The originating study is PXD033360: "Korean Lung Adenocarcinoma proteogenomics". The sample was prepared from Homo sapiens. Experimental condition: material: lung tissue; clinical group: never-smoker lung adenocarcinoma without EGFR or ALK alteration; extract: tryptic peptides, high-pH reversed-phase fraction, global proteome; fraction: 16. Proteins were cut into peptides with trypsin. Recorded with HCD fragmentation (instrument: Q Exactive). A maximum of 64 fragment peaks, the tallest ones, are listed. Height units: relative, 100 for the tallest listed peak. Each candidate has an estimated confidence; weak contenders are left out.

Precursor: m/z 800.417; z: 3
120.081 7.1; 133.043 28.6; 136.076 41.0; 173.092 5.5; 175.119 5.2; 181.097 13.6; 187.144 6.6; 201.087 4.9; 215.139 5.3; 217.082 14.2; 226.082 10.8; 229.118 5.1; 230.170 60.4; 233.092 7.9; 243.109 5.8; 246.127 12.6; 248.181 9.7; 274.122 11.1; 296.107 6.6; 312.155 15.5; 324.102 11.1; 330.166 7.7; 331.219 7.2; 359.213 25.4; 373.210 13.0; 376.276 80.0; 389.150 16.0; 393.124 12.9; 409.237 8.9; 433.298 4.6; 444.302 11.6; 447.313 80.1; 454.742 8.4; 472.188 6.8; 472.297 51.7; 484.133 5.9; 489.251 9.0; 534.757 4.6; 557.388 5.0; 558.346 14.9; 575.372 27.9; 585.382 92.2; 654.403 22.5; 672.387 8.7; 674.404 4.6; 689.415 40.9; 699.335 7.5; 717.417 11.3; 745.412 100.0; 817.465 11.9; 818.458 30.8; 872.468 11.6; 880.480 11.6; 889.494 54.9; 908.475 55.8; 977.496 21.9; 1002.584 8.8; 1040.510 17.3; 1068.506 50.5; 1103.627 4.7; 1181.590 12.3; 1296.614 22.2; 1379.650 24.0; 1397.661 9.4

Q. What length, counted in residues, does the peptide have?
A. Residues: 16.

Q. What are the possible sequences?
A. [+229.1629]-ELIC[+57.0215]YC[+57.0215]LDTIAENQAK[+229.1629]
P(correct): 99%
Competing matches: none found

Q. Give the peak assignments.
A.
immonium C(cam) 133.043
immonium Y 136.076
AE-CO internal 173.092
TI-CO internal 187.144
AE internal 201.087
TI internal 215.139
DT internal 217.082
LD internal 229.118
intact tag 230.170
NQ internal 243.109
IC[+57.0215]-CO internal 246.127
IC[+57.0215] internal 274.122
C[+57.0215]Y-CO internal 296.107
LDT-H2O internal 312.155
C[+57.0215]Y internal 324.102
LDT internal 330.166
a1 331.219
b1 359.213
y1 376.276
C[+57.0215]LD internal 389.150
a2 444.302
y2 447.313
b2 472.297
C[+57.0215]YC[+57.0215] internal 484.133
a3 557.388
y3-NH3 558.346
y3 575.372
b3 585.382
y4-NH3 672.387
y4 689.415
a4 717.417
b4 745.412
y5 818.458
y6-NH3 872.468
a5 880.480
y6 889.494
b5 908.475
y7 1002.584
a6 1040.510
b6 1068.506
y8 1103.627
b7 1181.590
b8 1296.614
b9-H2O 1379.650
b9 1397.661

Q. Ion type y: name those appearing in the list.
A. y1, y2, y3, y4, y5, y6, y7 and y8.